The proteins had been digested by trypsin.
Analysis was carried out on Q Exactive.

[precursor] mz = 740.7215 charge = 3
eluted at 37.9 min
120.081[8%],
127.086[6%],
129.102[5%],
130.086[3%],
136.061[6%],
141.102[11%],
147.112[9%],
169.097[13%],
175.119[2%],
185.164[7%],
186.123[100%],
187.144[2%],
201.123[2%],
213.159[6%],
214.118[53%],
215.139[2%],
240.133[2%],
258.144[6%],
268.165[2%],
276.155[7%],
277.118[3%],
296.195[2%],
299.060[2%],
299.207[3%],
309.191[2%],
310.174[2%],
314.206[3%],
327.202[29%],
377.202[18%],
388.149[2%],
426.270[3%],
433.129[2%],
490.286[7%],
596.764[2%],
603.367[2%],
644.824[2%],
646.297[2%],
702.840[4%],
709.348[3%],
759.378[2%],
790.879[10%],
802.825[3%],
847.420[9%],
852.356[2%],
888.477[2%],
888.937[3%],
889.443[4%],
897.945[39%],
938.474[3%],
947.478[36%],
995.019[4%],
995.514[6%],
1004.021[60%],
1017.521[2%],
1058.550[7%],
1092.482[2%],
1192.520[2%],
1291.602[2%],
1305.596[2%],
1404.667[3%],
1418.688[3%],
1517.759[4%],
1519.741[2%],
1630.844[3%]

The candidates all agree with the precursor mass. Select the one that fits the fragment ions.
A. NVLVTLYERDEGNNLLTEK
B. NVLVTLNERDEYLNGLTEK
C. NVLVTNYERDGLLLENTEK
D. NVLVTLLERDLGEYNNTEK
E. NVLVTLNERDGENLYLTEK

(A)
b and y ion matches: 17 for A, 12 for B, 10 for C, 11 for D and 12 for E.

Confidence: 99%
Peaks accounted for:
| m/z | ion |
|---|---|
| 186.123 | a2 |
| 1004.021 | y17(2+) |
| 214.118 | b2 |
| 897.945 | y15(2+) |
| 947.478 | y16(2+) |
| 327.202 | b3 |
| 377.202 | y3 |
| 790.879 | y13(2+) |
| 147.112 | y1 |
| 847.420 | y14(2+) |
| 185.164 | int. VL-CO |
| 490.286 | y4 |
| 276.155 | y2 |
| 995.514 | y17-NH3(2+) |
| 258.144 | y2-H2O |
| 213.159 | int. VL |
| 129.102 | y1-H2O |
| 889.443 | y15-H2O(2+)+i |
| 995.019 | y17-H2O(2+) |
| 130.086 | y1-NH3 |
| 938.474 | y16-H2O(2+) |
| 709.348 | y12(2+) |
| 299.207 | a3 |
| 426.270 | b4 |
| 888.937 | y15-H2O(2+) |
| 314.206 | int. LVT |
| 296.195 | int. LVT-H2O |
| 888.477 | y8 |
| 644.824 | y11(2+) |
| 187.144 | int. TL-CO |
| 1017.521 | y9 |
| 603.367 | y5 |
| 310.174 | b3-NH3 |
| 309.191 | b3-H2O |
| 201.123 | int. VT |
| 215.139 | int. TL |